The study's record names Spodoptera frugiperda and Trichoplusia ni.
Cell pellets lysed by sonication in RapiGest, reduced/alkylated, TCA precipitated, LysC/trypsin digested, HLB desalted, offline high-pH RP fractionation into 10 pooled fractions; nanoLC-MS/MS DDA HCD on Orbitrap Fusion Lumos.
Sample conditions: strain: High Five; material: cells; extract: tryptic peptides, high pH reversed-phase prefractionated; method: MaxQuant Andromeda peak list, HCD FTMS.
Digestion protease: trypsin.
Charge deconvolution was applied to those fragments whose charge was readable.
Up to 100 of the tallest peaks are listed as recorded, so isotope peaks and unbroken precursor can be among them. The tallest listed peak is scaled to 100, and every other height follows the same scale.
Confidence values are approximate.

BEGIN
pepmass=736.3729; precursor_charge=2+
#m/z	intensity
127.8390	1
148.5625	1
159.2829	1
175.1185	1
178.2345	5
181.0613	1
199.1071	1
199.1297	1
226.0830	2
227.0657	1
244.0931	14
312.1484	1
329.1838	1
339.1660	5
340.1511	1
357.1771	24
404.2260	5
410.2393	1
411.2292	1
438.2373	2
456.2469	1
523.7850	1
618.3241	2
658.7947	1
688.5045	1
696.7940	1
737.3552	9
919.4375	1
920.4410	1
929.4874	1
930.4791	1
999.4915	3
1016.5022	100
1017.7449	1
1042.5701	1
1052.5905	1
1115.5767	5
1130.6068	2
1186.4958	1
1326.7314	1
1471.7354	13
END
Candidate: QDLVPTAEVDQTR [99%]
Monoisotopic mass: 1470.7314 Da
Precursor error: -0.1 ppm
Intensity explained: 83%
Cleavages seen: 7 of 12
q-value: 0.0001
Protein match: Activator of 90 kDa heat shock protein ATPase homolog 1 (LOC113505311, A0A7E5WT38)
Order not fixed by the main ion series: Q1-D2, T6-E8, V9-D10, Q11-T12
Fragment matches: y1 at 175.1185, internal-PT at 199.1071, b2-H2O at 226.0830, b2-NH3 at 227.0657, b2 at 244.0931, a3 at 329.1838, b3-H2O at 339.1660, b3-NH3 at 340.1511, b3 at 357.1771, y3 at 404.2260, b4-H2O at 438.2373, b4 at 456.2469, y5 at 618.3241, y8 at 919.4375, y8 M+1 at 920.4410, y9 at 1016.5022, y10 at 1115.5767, parent at 1471.7354